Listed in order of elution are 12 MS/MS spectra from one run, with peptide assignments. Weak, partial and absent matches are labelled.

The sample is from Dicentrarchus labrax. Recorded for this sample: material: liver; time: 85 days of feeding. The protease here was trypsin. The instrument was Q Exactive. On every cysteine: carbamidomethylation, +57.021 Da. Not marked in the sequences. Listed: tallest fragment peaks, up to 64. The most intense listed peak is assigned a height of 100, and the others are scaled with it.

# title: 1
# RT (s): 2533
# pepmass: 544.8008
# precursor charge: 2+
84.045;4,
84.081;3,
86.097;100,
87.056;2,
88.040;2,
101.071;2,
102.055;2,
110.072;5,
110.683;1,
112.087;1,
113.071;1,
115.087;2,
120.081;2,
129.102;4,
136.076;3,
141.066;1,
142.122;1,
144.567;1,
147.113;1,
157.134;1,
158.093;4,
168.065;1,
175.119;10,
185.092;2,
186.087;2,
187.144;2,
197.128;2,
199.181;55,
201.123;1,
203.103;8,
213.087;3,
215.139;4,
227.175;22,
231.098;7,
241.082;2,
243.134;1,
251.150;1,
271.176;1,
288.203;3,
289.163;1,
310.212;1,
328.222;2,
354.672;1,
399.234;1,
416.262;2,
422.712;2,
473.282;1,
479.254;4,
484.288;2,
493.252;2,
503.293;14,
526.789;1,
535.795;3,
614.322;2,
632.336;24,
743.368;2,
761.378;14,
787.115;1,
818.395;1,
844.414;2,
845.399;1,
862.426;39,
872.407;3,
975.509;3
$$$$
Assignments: 175.119 [y1]; 288.203 [y2]; 416.262 [y3]; 503.293 [y4]; 632.336 [y5]; 761.378 [y6]; 862.426 [y7]; 975.509 [y8]; 227.175 [b2]; 328.222 [b3]; 158.093 [y1-NH3]; 271.176 [y2-NH3]; 399.234 [y3-NH3]; 614.322 [y5-H2O]; 743.368 [y6-H2O]; 844.414 [y7-H2O]; 845.399 [y7-NH3]; 422.712 [y7-H2O^2]; 479.254 [y8-H2O^2]; 310.212 [b3-H2O]; 199.181 [a2]; 535.795 [precursor-H2O^2]; 187.144 [internal LT-CO]; 197.128 [internal LT-H2O]; 203.103 [internal TE-CO]; 213.087 [internal TE-H2O]; 215.139 [internal LT]; 231.098 [internal TE]; 84.045 [Imm-E-H2O]; 86.097 [Imm-L/I]; 101.071 [Imm-Q]; 102.055 [Imm-E]; 112.087 [Imm-R-NH3]
Assignment: LLTEESQLR (confidence 99%)
Mods: none
Cleavages seen: 8 of 8

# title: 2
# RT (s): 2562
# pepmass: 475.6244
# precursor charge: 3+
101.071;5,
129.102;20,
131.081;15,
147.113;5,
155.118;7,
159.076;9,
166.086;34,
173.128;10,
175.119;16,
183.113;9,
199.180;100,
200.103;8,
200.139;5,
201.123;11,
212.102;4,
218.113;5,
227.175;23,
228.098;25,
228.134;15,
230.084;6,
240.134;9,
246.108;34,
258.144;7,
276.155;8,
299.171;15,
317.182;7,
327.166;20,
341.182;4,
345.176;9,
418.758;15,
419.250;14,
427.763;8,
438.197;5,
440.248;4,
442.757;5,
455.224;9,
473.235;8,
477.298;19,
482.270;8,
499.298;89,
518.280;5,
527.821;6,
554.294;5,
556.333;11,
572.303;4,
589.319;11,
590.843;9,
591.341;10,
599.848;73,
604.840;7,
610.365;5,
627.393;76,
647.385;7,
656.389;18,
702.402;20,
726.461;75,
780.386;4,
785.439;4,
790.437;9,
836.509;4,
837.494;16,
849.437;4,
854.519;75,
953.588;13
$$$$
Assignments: 175.119 [y1]; 499.298 [y4]; 627.393 [y5]; 726.461 [y6]; 854.519 [y7]; 427.763 [y7^2]; 953.588 [y8]; 477.298 [y8^2]; 527.821 [y9^2]; 556.333 [y10^2]; 599.848 [y11^2]; 656.389 [y12^2]; 227.175 [b2]; 482.270 [y4-NH3]; 610.365 [y5-NH3]; 837.494 [y7-NH3]; 419.250 [y7-NH3^2]; 590.843 [y11-H2O^2]; 591.341 [y11-NH3^2]; 647.385 [y12-H2O^2]; 199.180 [a2]; 131.081 [internal GT-CO]; 159.076 [internal GT]; 173.128 [internal LS-CO]; 183.113 [internal LS-H2O]; 200.139 [internal VQ-CO]; 201.123 [internal LS]; 212.102 [internal PN]; 228.098 [internal SGT-H2O]; 228.134 [internal VQ]; 240.134 [internal LSG-H2O]; 246.108 [internal SGT]; 258.144 [internal LSG]; 345.176 [internal SGTV]; 101.071 [Imm-Q]
Assignment: ILSGTVQVKPNIR (confidence 99%)
Mods: none
Cleavages seen: 10 of 12

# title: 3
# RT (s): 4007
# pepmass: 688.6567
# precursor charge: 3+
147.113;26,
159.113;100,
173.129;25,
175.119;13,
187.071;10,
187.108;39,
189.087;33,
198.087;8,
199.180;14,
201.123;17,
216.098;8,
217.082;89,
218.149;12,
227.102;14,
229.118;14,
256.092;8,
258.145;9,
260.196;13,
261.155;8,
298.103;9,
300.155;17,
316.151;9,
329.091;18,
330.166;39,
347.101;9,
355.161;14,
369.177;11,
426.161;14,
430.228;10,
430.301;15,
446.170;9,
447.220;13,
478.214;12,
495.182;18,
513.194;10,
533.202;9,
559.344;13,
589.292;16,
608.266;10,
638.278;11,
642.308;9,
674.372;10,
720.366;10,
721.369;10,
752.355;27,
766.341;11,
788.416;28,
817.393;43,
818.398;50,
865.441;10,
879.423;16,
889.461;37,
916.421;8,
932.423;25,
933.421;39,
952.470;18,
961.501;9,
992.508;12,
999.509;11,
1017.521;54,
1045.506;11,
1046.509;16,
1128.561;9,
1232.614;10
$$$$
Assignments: 147.113 [y1]; 260.196 [y2]; 430.301 [y4]; 559.344 [y5]; 674.372 [y6]; 788.416 [y7]; 889.461 [y8]; 1017.521 [y10]; 1232.614 [y12]; 187.108 [b2]; 316.151 [b3]; 533.202 [b5]; 999.509 [y10-H2O]; 1128.561 [y11-NH3]; 355.161 [b4-H2O]; 159.113 [a2]; 300.155 [internal VEA]; 329.091 [internal EGC-H2O]; 347.101 [internal EGC]; 446.170 [internal VEGC]
Assignment: SVEGCVEASQGATNDEGLLK (confidence 99%)
Mods: only the fixed ones
Cleavages seen: 12 of 19
Looks chimeric with: SELIDPEIDESK [z=2] - 217.082 [b2]; 330.166 [b3]; 478.214 [y4]; 817.393 [y7]; 932.423 [y8]; 1045.506 [y9]

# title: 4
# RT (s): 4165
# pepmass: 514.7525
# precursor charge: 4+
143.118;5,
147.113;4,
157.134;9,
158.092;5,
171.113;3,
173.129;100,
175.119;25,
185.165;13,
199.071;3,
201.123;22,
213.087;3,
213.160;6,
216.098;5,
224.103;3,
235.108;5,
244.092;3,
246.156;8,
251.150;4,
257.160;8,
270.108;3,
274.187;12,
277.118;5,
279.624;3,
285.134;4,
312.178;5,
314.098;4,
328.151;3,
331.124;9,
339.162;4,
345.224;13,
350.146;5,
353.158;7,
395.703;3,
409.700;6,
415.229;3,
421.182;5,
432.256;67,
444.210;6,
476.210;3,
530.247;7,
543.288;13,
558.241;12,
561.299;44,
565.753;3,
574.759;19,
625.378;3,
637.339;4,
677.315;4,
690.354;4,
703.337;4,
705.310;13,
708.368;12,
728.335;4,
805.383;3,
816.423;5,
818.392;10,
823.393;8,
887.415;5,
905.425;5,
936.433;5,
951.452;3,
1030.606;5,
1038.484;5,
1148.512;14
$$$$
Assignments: 175.119 [y1]; 274.187 [y2]; 345.224 [y3]; 432.256 [y4]; 561.299 [y5]; 708.368 [y6]; 823.393 [y7]; 951.452 [y8]; 1038.484 [y9]; 201.123 [b2]; 905.425 [b8]; 158.092 [y1-NH3]; 257.160 [y2-NH3]; 415.229 [y4-NH3]; 543.288 [y5-H2O]; 690.354 [y6-H2O]; 805.383 [y7-H2O]; 887.415 [b8-H2O]; 444.210 [b8-H2O^2]; 173.129 [a2]; 143.118 [internal AV-CO]; 171.113 [internal AV]; 213.087 [internal PD]; 216.098 [internal SQ]; 244.092 [internal QD]; 277.118 [internal FE]; 285.134 [internal HF]; 331.124 [internal SQD]; 350.146 [internal PDH]; 421.182 [internal PDHA]; 558.241 [internal PDHAH]; 705.310 [internal PDHAHF]
Assignment: TVPDHAHFLSQDFESAVR (confidence 99%)
Mods: none
Cleavages seen: 11 of 17
Protein: dihydrofolate reductase (LOC127353089, A0A8C4I3R3)
Residues: 85-102

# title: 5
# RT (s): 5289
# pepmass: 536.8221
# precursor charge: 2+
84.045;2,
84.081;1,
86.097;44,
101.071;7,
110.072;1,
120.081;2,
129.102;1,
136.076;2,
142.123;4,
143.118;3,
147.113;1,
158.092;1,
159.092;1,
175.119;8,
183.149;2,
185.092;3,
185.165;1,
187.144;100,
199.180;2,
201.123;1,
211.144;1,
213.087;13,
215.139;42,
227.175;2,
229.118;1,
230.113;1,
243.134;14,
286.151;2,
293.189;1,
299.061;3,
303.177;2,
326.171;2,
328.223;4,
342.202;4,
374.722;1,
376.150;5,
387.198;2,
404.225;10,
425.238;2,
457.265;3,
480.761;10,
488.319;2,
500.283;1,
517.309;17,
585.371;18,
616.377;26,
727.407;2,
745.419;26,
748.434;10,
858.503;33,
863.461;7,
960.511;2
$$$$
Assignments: 175.119 [y1]; 303.177 [y2]; 404.225 [y3]; 517.309 [y4]; 616.377 [y5]; 745.419 [y6]; 858.503 [y7]; 215.139 [b2]; 328.223 [b3]; 457.265 [b4]; 158.092 [y1-NH3]; 286.151 [y2-NH3]; 387.198 [y3-NH3]; 500.283 [y4-NH3]; 727.407 [y6-H2O]; 187.144 [a2]; 199.180 [internal II-CO]; 201.123 [internal EV-CO]; 227.175 [internal II]; 229.118 [internal EV]; 230.113 [internal TQ]; 243.134 [internal IE]; 342.202 [internal IEV]; 84.045 [Imm-E-H2O]; 86.097 [Imm-L/I]; 101.071 [Imm-Q]
Assignment: TIIEVLTQR (confidence 99%)
Mods: none
Cleavages seen: 7 of 8
Protein: Annexin (anxa3b, A0A8C4DGW2)
Residues: 55-63
Looks chimeric with: IPDYPSLLR [z=2] - 211.144 [b2]; 326.171 [b3]; 488.319 [y4]; 585.371 [y5]; 748.434 [y6]; 863.461 [y7]; 960.511 [y8]

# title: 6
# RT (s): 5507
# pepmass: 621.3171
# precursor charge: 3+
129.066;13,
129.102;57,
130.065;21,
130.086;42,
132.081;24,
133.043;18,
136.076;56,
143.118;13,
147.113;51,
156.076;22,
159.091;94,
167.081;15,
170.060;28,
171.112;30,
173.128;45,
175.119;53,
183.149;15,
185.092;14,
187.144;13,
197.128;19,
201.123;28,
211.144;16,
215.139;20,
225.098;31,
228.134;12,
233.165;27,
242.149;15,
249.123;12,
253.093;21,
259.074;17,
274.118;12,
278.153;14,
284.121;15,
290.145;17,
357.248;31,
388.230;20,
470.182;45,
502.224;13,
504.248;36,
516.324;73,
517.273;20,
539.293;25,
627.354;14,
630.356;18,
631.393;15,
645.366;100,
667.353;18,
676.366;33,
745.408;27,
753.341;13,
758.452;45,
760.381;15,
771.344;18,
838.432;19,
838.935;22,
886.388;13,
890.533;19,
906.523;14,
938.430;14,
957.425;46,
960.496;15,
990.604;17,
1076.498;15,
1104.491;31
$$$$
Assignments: 147.113 [y1]; 516.324 [y5]; 645.366 [y6]; 758.452 [y7]; 838.432 [y15^2]; 886.388 [b7]; 957.425 [b8]; 1104.491 [b9]; 129.102 [y1-H2O]; 130.086 [y1-NH3]; 627.354 [y6-H2O]; 1076.498 [a9]; 159.091 [Imm-W]; 838.935 [y15^2 iso1]
Assignment: WPDREAMAFLEGGVRK (confidence 90%)
Mods: none
Cleavages seen: 7 of 15
Protein: Medium-chain acyl-CoA ligase ACSF2, mitochondrial (acsf2, A0A8C4DG55)
Residues: 82-97

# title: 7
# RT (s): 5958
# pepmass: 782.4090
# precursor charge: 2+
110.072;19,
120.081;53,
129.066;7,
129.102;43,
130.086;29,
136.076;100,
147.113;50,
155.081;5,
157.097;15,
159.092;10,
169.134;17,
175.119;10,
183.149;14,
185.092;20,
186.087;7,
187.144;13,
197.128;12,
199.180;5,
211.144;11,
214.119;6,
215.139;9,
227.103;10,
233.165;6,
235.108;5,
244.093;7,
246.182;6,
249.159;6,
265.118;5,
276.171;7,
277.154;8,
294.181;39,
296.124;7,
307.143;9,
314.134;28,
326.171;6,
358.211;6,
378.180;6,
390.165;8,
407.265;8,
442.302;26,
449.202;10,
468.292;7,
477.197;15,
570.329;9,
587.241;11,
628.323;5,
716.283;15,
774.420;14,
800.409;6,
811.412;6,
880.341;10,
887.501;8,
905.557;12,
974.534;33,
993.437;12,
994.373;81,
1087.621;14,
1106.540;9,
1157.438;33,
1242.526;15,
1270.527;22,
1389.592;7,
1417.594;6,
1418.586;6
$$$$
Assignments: 147.113 [y1]; 246.182 [y2]; 442.302 [y4]; 774.420 [y7]; 887.501 [y8]; 974.534 [y9]; 1087.621 [y10]; 185.092 [b2]; 314.134 [b3]; 477.197 [b4]; 129.102 [y1-H2O]; 130.086 [y1-NH3]; 296.124 [b3-H2O]; 157.097 [a2]; 449.202 [a4]; 390.165 [internal PEY]; 136.076 [Imm-Y]
Assignment: SPEYISLSNMPVVK (confidence 99%)
Mods: none
Cleavages seen: 9 of 13
Protein: Aminopeptidase (erap2, A0A8C4I539)
Residues: 211-224

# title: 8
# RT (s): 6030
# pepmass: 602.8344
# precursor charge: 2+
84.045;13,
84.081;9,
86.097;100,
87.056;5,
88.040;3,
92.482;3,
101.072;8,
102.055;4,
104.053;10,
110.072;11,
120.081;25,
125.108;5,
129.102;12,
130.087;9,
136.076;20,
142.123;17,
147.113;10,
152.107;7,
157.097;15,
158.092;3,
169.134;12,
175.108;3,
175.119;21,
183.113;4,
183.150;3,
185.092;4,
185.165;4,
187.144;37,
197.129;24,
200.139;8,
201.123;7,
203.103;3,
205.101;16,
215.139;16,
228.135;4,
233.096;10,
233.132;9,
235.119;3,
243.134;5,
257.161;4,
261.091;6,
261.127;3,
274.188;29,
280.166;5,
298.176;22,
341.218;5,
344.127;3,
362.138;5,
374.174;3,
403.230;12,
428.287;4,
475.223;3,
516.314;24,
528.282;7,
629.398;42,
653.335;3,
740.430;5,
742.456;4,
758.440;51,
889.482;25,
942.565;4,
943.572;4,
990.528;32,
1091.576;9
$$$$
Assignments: 175.119 [y1]; 274.188 [y2]; 403.230 [y3]; 516.314 [y4]; 629.398 [y5]; 758.440 [y6]; 889.482 [y7]; 990.528 [y8]; 1091.576 [y9]; 215.139 [b2]; 158.092 [y1-NH3]; 257.161 [y2-NH3]; 740.430 [y6-H2O]; 197.129 [b2-H2O]; 298.176 [b3-H2O]; 187.144 [a2]; 175.108 [internal TT-CO]; 185.092 [internal TT-H2O]; 203.103 [internal TT]; 205.101 [internal TM-CO]; 233.096 [internal TM]; 243.134 [internal EL]; 261.091 [internal ME]; 344.127 [internal TME-H2O]; 362.138 [internal TME]; 374.174 [internal MEL]; 475.223 [internal TMEL]; 84.045 [Imm-E-H2O]; 86.097 [Imm-L/I]; 102.055 [Imm-E]; 104.053 [Imm-M]
Assignment: LTTMELLEVR (confidence 99%)
Mods: none
Cleavages seen: 9 of 9
Protein: Spectrin beta chain (LOC127373463, A0A8C4HQD9)
Residues: 2114-2123

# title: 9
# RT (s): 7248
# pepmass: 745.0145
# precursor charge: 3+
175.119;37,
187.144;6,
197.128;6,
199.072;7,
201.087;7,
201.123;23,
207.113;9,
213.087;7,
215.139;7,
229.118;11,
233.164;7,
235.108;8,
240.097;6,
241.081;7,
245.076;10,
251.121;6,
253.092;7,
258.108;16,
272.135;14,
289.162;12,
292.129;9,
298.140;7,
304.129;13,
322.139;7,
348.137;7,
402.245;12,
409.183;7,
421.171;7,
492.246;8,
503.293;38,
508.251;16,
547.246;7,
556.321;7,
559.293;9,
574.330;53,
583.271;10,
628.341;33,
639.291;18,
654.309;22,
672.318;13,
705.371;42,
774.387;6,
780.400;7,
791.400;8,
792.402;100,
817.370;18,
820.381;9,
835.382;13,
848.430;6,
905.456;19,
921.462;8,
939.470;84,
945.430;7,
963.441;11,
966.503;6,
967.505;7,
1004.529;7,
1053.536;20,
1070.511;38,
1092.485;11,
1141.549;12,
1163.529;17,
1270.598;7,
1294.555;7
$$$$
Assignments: 175.119 [y1]; 289.162 [y2]; 402.245 [y3]; 503.293 [y4]; 574.330 [y5]; 705.371 [y6]; 792.402 [y7]; 939.470 [y8]; 1070.511 [y9]; 1141.549 [y10]; 1270.598 [y11]; 245.076 [b2]; 672.318 [b6]; 835.382 [b7]; 963.441 [b8]; 1092.485 [b9]; 1163.529 [b10]; 1294.555 [b11]; 272.135 [y2-NH3]; 556.321 [y5-H2O]; 774.387 [y7-H2O]; 921.462 [y8-H2O]; 583.271 [b5-H2O]; 654.309 [b6-H2O]; 817.370 [b7-H2O]; 187.144 [internal TL-CO]; 197.128 [internal TL-H2O]; 201.087 [internal EA]; 207.113 [internal AY-CO]; 215.139 [internal TL]; 235.108 [internal AY]; 240.097 [internal QE-H2O]; 258.108 [internal QE]; 292.129 [internal YQ]; 421.171 [internal YQE]; 492.246 [internal KEAY]
Assignment: EDVKEAYQEAMFSMATLNR (confidence 99%)
Mods: none
Cleavages seen: 14 of 18
Protein: selenide, water dikinase (A0A8C4E5E9)
Residues: 248-266

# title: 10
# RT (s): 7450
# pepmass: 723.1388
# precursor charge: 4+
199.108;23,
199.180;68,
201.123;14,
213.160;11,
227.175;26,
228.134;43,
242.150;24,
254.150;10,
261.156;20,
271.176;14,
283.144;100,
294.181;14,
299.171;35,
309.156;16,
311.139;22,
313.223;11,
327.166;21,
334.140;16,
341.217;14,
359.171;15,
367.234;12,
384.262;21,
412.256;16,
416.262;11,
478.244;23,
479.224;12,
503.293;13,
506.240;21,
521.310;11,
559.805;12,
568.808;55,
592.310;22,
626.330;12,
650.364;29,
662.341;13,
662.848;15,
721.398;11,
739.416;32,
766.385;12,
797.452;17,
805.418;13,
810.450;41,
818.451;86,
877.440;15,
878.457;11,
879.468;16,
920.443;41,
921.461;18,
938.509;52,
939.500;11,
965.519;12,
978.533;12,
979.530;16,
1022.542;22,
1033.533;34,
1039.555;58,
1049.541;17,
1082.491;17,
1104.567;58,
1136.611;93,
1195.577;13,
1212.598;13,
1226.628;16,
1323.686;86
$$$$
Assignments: 416.262 [y4]; 503.293 [y5]; 650.364 [y6]; 721.398 [y7]; 818.451 [y8]; 965.519 [y9]; 1022.542 [y10]; 1226.628 [y12]; 1323.686 [y13]; 662.341 [y13^2]; 227.175 [b2]; 1039.555 [b9]; 199.180 [a2]; 242.150 [internal GAL]; 299.171 [internal GGAL]; 313.223 [internal ALK]; 359.171 [internal PGFG]; 506.240 [internal PGFGF]; 662.848 [y13^2 iso1]
Assignment: ILQEGTLHFTGGALKPGFGFPAFSGIAR (confidence 90%)
Mods: none
Cleavages seen: 11 of 27
Protein: Biliverdin reductase A (blvra, A0A8P4KFS8)
Residues: 139-166

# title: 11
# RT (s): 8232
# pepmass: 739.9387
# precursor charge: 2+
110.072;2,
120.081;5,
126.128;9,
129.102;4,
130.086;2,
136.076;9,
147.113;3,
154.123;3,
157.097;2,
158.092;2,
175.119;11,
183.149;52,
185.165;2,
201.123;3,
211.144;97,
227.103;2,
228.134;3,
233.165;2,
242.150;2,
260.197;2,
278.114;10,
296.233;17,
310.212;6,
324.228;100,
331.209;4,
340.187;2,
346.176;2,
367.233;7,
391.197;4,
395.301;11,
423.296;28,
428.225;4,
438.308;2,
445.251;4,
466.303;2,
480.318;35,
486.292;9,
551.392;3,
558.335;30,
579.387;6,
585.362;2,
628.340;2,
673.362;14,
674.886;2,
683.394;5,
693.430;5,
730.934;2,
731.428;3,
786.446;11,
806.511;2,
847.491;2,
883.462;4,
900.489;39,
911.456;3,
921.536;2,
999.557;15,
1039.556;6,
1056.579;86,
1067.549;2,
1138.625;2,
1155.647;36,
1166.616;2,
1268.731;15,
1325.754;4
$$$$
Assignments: 175.119 [y1]; 786.446 [y7]; 1268.731 [y11]; 683.394 [y12^2]; 211.144 [b2]; 693.430 [b6]; 158.092 [y1-NH3]; 674.886 [y12-NH3^2]; 183.149 [a2]; 730.934 [precursor-H2O^2]; 731.428 [precursor-NH3^2]
Assignment: IPQQILQGLVDVR (confidence 45%); or IVPRLPKEGQDVK (confidence 10%)
Another sequence also explains some of the peaks.

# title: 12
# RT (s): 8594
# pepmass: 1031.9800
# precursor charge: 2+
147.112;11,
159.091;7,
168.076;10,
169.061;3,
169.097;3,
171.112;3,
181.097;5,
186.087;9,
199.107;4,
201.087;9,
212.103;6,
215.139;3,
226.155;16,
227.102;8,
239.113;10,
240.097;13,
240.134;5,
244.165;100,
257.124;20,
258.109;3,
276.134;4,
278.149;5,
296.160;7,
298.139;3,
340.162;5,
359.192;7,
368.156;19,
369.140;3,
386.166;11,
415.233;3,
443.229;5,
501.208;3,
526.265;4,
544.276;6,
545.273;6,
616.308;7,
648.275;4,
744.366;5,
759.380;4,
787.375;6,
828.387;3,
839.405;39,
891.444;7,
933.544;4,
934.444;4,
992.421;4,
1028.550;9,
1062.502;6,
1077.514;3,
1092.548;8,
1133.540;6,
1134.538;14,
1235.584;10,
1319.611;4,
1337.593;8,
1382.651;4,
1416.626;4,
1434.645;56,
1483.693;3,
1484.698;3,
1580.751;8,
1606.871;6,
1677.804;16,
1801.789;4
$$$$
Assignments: 147.112 [y1]; 244.165 [y2]; 359.192 [y3]; 545.273 [y4]; 616.308 [y5]; 744.366 [y6]; 1077.514 [y8]; 1134.538 [y9]; 1235.584 [y10]; 1382.651 [y11]; 1483.693 [y12]; 1580.751 [y13]; 1677.804 [y14]; 839.405 [y14^2]; 186.087 [b2]; 257.124 [b3]; 386.166 [b4]; 828.387 [b8]; 1319.611 [b12]; 226.155 [y2-H2O]; 168.076 [b2-H2O]; 169.061 [b2-NH3]; 239.113 [b3-H2O]; 240.097 [b3-NH3]; 368.156 [b4-H2O]; 369.140 [b4-NH3]; 1801.789 [b16-H2O]; 171.112 [internal PT-CO]; 181.097 [internal PT-H2O]; 199.107 [internal PT]; 201.087 [internal AE]; 227.102 [internal EP]; 258.109 [internal GAE]; 276.134 [internal FQ]; 278.149 [internal PPT-H2O]; 296.160 [internal PPT]; 298.139 [internal AEP]; 443.229 [internal PPTF]; 501.208 [internal QAWD]; 544.276 [internal PPTFT]; 159.091 [Imm-W]; 1484.698 [y12 iso1]
Assignment: QGAEPPTFTGWFQAWDPK (confidence 90%)
Mods: none
Cleavages seen: 15 of 17